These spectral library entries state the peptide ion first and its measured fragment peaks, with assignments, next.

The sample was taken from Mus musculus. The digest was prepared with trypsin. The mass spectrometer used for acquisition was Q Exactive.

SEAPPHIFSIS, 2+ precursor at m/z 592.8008
  136.076=3
  141.102=14 = internal-AP-CO
  144.066=3
  154.050=12
  169.097=5 = internal-AP
  171.077=14
  173.129=14
  175.119=4
  183.113=3
  189.087=62 = a2
  201.123=5 = y2-H2O
  212.140=2
  217.082=100 = b2
  219.134=3 = y2
  221.085=4
  223.155=9 = internal-HI-CO
  224.103=3
  235.109=2 = internal-FS
  235.119=20 = internal-PH
  251.151=13 = internal-HI
  257.150=3
  265.118=5
  270.109=5 = b3-H2O
  285.010=18
  288.119=14 = b3
  299.062=4
  304.176=5
  330.181=4
  332.171=10 = internal-PPH
  344.177=3
  355.070=28
  403.208=11 = internal-APPH
  445.256=24 = internal-PPHI
  448.256=10
  485.252=5 = internal-HIFS
  495.274=4 = internal-PHIF
  516.294=14
  564.293=3
  564.330=5
  619.285=4 = b6
  661.345=21
  663.359=16
  675.322=4
  679.357=23 = internal-PPHIFS
  703.376=5 = y6
  704.376=13
  732.382=23
  750.394=22
  758.415=6
  764.447=5
  774.432=11
  792.442=13
  793.435=10
  843.612=4
  845.465=5
  863.477=14
  871.500=11
  879.442=14 = b8
  897.484=43 = y8
  948.459=29 = b9-H2O
  966.470=29 = b9
  968.523=4 = y9
  1017.574=16
  1088.613=11
P(correct): 0.99